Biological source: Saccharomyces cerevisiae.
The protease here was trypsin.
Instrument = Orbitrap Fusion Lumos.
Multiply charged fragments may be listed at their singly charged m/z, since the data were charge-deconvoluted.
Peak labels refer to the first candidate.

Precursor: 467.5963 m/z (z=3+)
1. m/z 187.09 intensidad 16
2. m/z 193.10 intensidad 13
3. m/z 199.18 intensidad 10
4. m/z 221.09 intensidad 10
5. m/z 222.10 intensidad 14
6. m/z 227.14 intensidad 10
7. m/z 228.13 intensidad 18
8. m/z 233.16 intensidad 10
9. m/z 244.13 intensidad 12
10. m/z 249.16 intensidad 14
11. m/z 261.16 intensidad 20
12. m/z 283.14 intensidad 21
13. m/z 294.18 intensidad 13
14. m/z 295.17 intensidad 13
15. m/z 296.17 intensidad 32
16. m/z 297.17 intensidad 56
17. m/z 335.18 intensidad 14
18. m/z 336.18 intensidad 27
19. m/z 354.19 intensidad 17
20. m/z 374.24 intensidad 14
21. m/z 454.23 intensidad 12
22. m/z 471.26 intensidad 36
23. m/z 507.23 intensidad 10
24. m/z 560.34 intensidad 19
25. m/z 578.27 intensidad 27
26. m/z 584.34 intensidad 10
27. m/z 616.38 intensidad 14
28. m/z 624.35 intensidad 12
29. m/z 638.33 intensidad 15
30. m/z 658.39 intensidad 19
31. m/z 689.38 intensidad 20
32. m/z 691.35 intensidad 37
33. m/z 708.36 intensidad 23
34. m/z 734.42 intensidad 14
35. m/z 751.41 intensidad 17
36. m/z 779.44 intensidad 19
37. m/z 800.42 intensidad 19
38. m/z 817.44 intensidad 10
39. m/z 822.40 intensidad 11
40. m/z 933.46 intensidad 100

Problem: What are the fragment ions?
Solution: 244.13 b2, 261.16 y2, 374.24 y3, 454.23 b4-NH3, 471.26 b4, 560.34 y5, 584.34 b5, 689.38 y6, 800.42 y7-NH3, 817.44 y7

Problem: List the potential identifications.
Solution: DKNILQESVLNK (confidence 0.99)

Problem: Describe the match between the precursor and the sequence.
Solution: By calculation the m/z is 467.5963, which means an error of 0.0 ppm.

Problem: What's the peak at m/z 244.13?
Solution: mz=244.13; ion=b2; description=the first 2 residues (DK), charge 1+

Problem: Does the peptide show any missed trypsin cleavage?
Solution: Yes: after K2 (1 in all).